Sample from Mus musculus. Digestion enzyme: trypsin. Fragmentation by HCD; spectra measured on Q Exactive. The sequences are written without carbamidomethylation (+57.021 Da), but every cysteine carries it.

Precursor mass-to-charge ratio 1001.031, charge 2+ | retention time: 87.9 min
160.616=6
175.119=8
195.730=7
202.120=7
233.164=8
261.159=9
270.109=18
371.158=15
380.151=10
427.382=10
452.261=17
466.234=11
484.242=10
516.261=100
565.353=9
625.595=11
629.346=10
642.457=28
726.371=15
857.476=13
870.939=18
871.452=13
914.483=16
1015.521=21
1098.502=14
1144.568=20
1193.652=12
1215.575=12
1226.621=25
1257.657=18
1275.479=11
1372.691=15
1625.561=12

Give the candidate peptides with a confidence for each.
IFPGDTILETGEVIPPM[Oxidation]R (firm)

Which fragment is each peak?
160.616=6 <unknown>
175.119=8 <y_1>
195.730=7 <unknown>
202.120=7 <unknown>
233.164=8 <a_2>
261.159=9 <b_2>
270.109=18 <int. PGD>
371.158=15 <int. PGDT>
380.151=10 <unknown>
427.382=10 <unknown>
452.261=17 <y_4-CH4SO>
466.234=11 <unknown>
484.242=10 <int. PGDTI>
516.261=100 <y_4>
565.353=9 <unknown>
625.595=11 <unknown>
629.346=10 <y_5>
642.457=28 <unknown>
726.371=15 <b_7-H2O>
857.476=13 <b_8>
870.939=18 <y_16²⁺>
871.452=13 <unknown>
914.483=16 <y_8>
1015.521=21 <y_9>
1098.502=14 <unknown>
1144.568=20 <b_11>
1193.652=12 <y_11-CH4SO>
1215.575=12 <unknown>
1226.621=25 <unknown>
1257.657=18 <y_11>
1275.479=11 <unknown>
1372.691=15 <b_13>
1625.561=12 <unknown>